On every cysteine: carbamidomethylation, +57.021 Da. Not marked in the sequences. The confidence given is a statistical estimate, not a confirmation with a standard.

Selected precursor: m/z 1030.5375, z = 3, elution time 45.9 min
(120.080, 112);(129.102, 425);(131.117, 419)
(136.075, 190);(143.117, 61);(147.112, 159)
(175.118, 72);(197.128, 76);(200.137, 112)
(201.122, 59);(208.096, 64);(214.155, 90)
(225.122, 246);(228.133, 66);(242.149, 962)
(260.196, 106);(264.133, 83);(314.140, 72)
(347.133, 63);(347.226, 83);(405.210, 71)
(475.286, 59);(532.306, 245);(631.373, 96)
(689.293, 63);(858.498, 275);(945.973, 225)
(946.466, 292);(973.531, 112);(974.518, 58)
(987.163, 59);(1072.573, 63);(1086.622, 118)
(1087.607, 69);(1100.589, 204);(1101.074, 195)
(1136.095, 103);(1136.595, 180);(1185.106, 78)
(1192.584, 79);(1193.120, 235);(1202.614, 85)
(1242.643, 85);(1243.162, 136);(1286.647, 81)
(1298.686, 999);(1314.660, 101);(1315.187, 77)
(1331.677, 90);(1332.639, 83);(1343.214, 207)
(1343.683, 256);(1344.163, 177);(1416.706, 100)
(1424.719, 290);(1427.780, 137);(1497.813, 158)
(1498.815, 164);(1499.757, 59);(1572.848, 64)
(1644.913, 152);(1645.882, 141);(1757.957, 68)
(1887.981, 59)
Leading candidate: IQYGGSVNAGNAAELFAKPDIDGGLVGGASLK - 0.99
Molecular formula: C136H217N37O45; Calculated monoisotopic mass: 3088.5829 Da; Precursor mass error: +2.5 ppm; Matched intensity: 61%; Observed mass: 3088.591 Da; Order not fixed by the main ion series: I1-Q2, G5-S6, G10-E14, L15-F16, A17-K18, P19-D20, G23-L25, G28-A29
Peaks accounted for: 120.080 = F immonium, 129.102 = y(1)-H2O+, 136.075 = Y immonium, 147.112 = y(1)+, 200.137 = int AK, 201.122 = y(4)-NH3++, 214.155 = a(2)+, 225.122 = b(2)-NH3+, 228.133 = int GGL, 242.149 = b(2)+, 260.196 = y(2)+, 347.226 = y(3)+, 405.210 = b(3)+, 475.286 = y(5)+, 532.306 = y(6)+, 631.373 = y(7)+, 858.498 = y(10)+, 973.531 = y(11)+, 1086.622 = y(12)+, 1100.589 = y(23)++, 1136.095 = y(24)++, 1136.595 = y(24)++ iso1, 1193.120 = y(25)++, 1242.643 = y(26)++, 1298.686 = y(14)+, 1314.660 = y(28)++, 1424.719 = y(30)++, 1497.813 = y(16)+, 1498.815 = y(16)+ iso1, 1757.957 = y(18)+

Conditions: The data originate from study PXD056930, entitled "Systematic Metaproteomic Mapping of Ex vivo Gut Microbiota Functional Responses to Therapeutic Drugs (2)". Sample conditions: organism: human gut metagenome; material: feces (ex vivo cultured gut microbiota). Digested with trypsin. Setup: Orbitrap Exploris 480, HCD.